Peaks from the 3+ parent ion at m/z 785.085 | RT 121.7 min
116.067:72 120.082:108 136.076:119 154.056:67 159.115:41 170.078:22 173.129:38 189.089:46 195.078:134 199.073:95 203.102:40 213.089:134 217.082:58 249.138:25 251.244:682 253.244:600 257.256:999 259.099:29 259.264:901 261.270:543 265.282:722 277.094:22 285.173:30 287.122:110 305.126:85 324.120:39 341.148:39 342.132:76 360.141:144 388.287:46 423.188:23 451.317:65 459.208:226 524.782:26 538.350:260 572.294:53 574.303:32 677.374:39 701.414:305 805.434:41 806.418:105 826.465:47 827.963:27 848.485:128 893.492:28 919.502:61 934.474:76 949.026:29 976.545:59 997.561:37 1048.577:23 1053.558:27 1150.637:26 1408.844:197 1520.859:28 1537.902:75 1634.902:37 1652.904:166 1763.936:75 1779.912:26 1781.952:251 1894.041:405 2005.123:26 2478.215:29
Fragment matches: 451.317 (y1); 538.350 (y2); 701.414 (y3); 848.485 (y4); 976.545 (y5); 1408.844 (y6); 1537.902 (y7); 1652.904 (y8); 1781.952 (y9); 997.561 (y11++); 360.141 (b3); 459.208 (b4); 572.294 (b5); 1520.859 (y7-NH3); 1634.902 (y8-H2O); 1763.936 (y9-H2O); 1053.558 (y12-NH3++); 213.089 (b2-H2O); 342.132 (b3-H2O); 203.102 (a2); 677.374 (internal DEK[+304.2071]); 805.434 (internal DEK[+304.2071]Q); 806.418 (internal EDEK[+304.2071]); 120.082 (immonium F); 136.076 (immonium Y)
Hits:
* [+42.0106]-TSEVIEDEK[+304.2071]QFYSK[+304.2071] | 99%
Modified residues: acetylation on the N-terminus, a TMTpro tag on K9 and a TMTpro tag on K14; Monoisotopic mass: 2352.2346 Da; Explained intensity: 31%; Cleavages seen: 11 of 13; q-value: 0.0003; From protein: N-terminal Xaa-Pro-Lys N-methyltransferase 1 (Ntmt1, A0A9J7GBX8); Location: 23-36; Order taken from the database: T1-E3

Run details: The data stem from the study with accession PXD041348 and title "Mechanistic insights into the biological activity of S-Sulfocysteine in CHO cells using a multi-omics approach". Organism(s): Cricetulus griseus. The sample: run type: fraction series; strain: CHO-K1 GS; material: cells; extract: tryptic peptides, high pH reversed-phase fraction; fraction: fraction 2. The digest was prepared with trypsin. Spectra were acquired on timsTOF Pro.